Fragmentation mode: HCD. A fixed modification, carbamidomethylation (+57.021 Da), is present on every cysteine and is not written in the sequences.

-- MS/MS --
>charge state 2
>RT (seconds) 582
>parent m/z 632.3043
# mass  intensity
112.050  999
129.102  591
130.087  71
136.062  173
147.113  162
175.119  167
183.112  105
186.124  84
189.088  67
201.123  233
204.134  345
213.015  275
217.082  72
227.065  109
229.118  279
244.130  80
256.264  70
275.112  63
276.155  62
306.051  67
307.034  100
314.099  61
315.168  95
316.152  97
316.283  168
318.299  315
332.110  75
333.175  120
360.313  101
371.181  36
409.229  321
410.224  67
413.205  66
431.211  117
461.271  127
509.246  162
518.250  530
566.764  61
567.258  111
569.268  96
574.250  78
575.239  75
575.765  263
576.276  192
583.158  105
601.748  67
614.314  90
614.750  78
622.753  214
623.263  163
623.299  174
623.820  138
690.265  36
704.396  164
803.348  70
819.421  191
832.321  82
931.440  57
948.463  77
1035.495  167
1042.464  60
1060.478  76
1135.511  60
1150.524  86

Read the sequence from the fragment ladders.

Converting the precursor at m/z 632.3043 (2+) to neutral mass gives 1262.594 Da.

The y series goes from the C-terminus, and its starting value is water plus a proton (19.018):
y1 147.113: +128.095 = K
y2 204.134: +57.021 = G
y3 333.175: +129.041 = E
y4 461.271: +128.096 = K
y6 704.396: +243.125 = a mass that would fit D + K, or R + S
y7 819.421: +115.025 = D
y8 948.463: +129.042 = E
y9 1035.495: +87.032 = S
y10 1150.524: +115.029 = D
From the last y ion up to MH+: 113.08 = L/I

b series, read from the N-terminus, beginning at a proton (1.007):
b2 229.118: +228.111 = a mass that would fit D + L/I, or E + V, or M + P
b3 316.152: +87.034 = S
b ion 803.348: +487.196 = a stretch that the mass alone does not identify
b ion 931.440: +128.092 = K
b ion 1060.478: +129.038 = E
MH+ - H2O - last b ion: 185.11 = a mass that would fit G + K

Partial sequence: LDSED(243.125 Da)KEGK. Each L may be isoleucine.

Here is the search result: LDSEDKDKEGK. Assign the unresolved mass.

KD weighs 243.122, for the gap of 243.125.
The peptide's calculated mass is 1262.599 Da.

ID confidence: 99%
Labelled peaks:
147.113 y_1
204.134 y_2
333.175 y_3
461.271 y_4
704.396 y_6
819.421 y_7
948.463 y_8
1035.495 y_9
518.250 y_9 2+
1150.524 y_10
575.765 y_10 2+
229.118 b_2
316.152 b_3
803.348 b_7
931.440 b_8
1060.478 b_9
129.102 y_1-H2O
130.087 y_1-NH3
186.124 y_2-H2O
315.168 y_3-H2O
509.246 y_9-H2O 2+
566.764 y_10-H2O 2+
567.258 y_10-NH3 2+
1042.464 b_9-H2O
201.123 a_2
623.299 prec-H2O 2+
314.099 int(DSE-H2O)
332.110 int(DSE)